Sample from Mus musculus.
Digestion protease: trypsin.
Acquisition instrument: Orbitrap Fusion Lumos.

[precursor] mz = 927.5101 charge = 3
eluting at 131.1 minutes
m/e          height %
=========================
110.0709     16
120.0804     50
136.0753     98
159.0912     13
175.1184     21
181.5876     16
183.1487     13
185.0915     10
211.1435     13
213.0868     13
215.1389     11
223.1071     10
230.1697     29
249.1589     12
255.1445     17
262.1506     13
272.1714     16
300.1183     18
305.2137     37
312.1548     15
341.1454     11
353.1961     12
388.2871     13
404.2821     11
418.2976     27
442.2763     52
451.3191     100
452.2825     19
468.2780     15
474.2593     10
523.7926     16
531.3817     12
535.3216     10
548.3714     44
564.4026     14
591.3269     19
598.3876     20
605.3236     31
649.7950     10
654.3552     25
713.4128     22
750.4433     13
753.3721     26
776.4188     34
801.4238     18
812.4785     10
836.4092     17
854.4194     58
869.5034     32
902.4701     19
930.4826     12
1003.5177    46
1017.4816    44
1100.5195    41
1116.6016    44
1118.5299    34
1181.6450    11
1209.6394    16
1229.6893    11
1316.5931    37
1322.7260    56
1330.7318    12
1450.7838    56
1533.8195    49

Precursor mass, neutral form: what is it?
M = (m/z − 1.00728) × 3 = 2779.508 Da.

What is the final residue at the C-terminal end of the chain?
The residue is arginine (R).

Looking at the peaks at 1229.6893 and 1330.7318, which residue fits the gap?
Delta = 101.0425; match: threonine (T) (residue mass 101.0477).

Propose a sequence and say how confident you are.
#1 (+304.21)-ERDLEVYLQTLLTTFPDVAPR (confidence 0.99)

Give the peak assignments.
120.0804 immonium F, 136.0753 immonium Y, 175.1184 y_1, 185.0915 int PD-CO, 213.0868 int PD, 215.1389 int TL, 255.1445 y_2-NH3, 272.1714 y_2, 305.2137 cleaved tag, 312.1548 int PDV, 353.1961 b_3++, 442.2763 y_4, 474.2593 b_5++, 523.7926 b_6++, 605.3236 b_7++, 654.3552 y_6, 776.4188 b_10++, 801.4238 y_7, 902.4701 y_8, 930.4826 b_5-NH3, 1003.5177 y_9, 1116.6016 y_10, 1181.6450 a_7, 1209.6394 b_7, 1229.6893 y_11, 1322.7260 b_8, 1330.7318 y_12, 1450.7838 b_9, 1533.8195 b_10-H2O
Probably mixed in: (+304.21)-FADDTYTESYISTIGVDFK(+304.21) (3+), giving 451.3191 y_1, 598.3876 y_2, 713.4128 y_3, 753.3721 b_4, 812.4785 y_4, 854.4194 b_5, 869.5034 y_5, 1017.4816 b_6, 1118.5299 b_7